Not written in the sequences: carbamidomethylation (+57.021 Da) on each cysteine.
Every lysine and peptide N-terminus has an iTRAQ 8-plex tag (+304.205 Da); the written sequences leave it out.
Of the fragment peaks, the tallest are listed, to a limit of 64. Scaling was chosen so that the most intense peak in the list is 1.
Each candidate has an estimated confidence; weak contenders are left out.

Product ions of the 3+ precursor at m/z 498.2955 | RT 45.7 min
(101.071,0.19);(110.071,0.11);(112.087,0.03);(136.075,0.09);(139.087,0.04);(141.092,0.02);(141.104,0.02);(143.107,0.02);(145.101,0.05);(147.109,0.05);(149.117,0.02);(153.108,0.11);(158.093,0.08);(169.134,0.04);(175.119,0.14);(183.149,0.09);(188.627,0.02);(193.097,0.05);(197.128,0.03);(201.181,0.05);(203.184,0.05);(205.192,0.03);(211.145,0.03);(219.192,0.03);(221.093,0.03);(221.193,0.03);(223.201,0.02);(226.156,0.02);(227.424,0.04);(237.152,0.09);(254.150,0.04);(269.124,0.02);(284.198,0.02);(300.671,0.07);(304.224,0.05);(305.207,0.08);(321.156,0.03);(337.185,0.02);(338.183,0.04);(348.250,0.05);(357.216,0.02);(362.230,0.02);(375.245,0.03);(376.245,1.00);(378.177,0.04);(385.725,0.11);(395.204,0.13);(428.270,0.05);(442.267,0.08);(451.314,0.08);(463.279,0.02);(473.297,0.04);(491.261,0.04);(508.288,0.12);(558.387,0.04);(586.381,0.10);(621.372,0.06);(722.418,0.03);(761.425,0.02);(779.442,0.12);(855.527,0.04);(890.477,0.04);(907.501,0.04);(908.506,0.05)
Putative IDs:
#1 APLQGTLLGYR - 99%
Elemental formula: C61[13C]7H113N18[15N]O18
Intensity explained: 61%
Bond coverage: 10 of 10
Observed mass: 1491.865 Da
Assigned peaks:
101.071	immonium Q
112.087	immonium R-NH3
136.075	immonium Y
158.093	y1-NH3
175.119	y1
183.149	internal PL-CO
193.097	internal GY-CO
211.145	internal PL
221.093	internal GY
284.198	internal LLG
321.156	y2-NH3
338.183	y2
348.250	a1
376.245	b1
378.177	y3-NH3
395.204	y3
473.297	b2
491.261	y4-NH3
508.288	y4
558.387	a3
586.381	b3
621.372	y5
722.418	y6
761.425	y7-H2O
779.442	y7
890.477	y8-NH3
907.501	y8

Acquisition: In terms of species, the sample is from Capra hircus. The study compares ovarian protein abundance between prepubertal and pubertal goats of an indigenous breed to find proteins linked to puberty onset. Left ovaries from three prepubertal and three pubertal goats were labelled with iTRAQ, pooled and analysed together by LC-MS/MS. Conditions of this sample: strain: Anhui white goat; material: ovary; itraq mix: prepubertal and pubertal ovaries. The digestion used trypsin. MS/MS acquired on Q Exactive HF.